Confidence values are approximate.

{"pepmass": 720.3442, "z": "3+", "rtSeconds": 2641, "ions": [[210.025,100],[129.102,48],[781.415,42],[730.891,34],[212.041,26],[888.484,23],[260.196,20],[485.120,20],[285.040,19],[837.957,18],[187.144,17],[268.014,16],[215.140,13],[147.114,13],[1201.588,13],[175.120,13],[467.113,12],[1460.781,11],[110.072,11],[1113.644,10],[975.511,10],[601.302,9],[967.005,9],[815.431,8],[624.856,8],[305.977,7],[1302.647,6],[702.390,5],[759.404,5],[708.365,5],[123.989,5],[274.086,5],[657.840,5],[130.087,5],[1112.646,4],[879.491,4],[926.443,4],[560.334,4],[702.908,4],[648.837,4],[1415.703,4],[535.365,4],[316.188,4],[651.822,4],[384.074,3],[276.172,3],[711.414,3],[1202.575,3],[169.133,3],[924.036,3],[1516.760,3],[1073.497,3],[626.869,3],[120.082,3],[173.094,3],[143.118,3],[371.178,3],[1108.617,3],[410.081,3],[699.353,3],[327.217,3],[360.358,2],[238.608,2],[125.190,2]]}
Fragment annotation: y1 +R 175.120; y9 1073.497; y10 +K 1201.588; y10^2 601.302; y11 +T 1302.647; y11^2 651.822; y12 +L 1415.703; y12^2 708.365; y12-H2O^2 699.353; imm H 110.072; imm F 120.082
Sequences that fit:
* EGQEDQGLTKDFSN[Deamidated]SPLHR, probability 40%
Precursor neutral mass: 2158.011 Da

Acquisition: Sample source (organism): Homo sapiens. Sample details: run type: fraction series; material: kidney cortex biopsy, pooled; fraction: gel slice 15. Protein digestion was performed with trypsin. Instrument = Q Exactive HF.